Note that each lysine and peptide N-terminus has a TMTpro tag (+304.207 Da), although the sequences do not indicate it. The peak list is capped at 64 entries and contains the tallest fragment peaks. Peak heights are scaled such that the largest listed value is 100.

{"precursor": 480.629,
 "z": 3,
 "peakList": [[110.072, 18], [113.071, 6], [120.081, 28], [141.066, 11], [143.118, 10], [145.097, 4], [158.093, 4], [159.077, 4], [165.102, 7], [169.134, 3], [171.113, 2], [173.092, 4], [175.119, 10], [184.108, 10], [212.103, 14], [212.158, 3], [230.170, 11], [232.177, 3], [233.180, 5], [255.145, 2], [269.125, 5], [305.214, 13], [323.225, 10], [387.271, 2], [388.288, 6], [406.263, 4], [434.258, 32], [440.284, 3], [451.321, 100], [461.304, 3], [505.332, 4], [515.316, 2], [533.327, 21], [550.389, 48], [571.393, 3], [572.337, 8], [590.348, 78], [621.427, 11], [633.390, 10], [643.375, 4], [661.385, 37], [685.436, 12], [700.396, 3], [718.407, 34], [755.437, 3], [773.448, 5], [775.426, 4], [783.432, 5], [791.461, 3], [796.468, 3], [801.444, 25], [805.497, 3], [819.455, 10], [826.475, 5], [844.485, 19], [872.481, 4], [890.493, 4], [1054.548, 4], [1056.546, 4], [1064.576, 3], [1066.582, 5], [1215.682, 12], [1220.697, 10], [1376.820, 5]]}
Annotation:
- y1, 451.321
- y2, 550.389
- y3, 621.427
- b1, 434.258
- b2, 533.327
- b3, 590.348
- b4, 661.385
- b5, 718.407
- b6, 819.455
- b7, 890.493
- b2-H2O, 515.316
- b3-H2O, 572.337
- b4-H2O, 643.375
- b5-H2O, 700.396
- b6-H2O, 801.444
- b7-H2O, 872.481
- a1, 406.263
- a2, 505.332
- a4, 633.390
- a6, 791.461
- internal GT-H2O, 141.066
- internal AV-CO, 143.118
- internal TA-CO, 145.097
- internal GT, 159.077
- internal AV, 171.113
- internal TA, 173.092
- cleaved tag, 305.214
Suggested sequence: EVGAGTAVK (confidence 99%)
Formula: C51[13C]14H112N12[15N]4O19; Calculated monoisotopic mass: 1438.8641 Da; Matched intensity: 66%; Backbone bonds with an ion: 8 of 8; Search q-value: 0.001

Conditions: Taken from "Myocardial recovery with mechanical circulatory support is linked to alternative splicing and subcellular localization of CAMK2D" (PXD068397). Source organism: Homo sapiens. Protein digestion was performed with trypsin. Acquired on Q Exactive HF-X. Charge deconvolution was applied to those fragments whose charge was readable.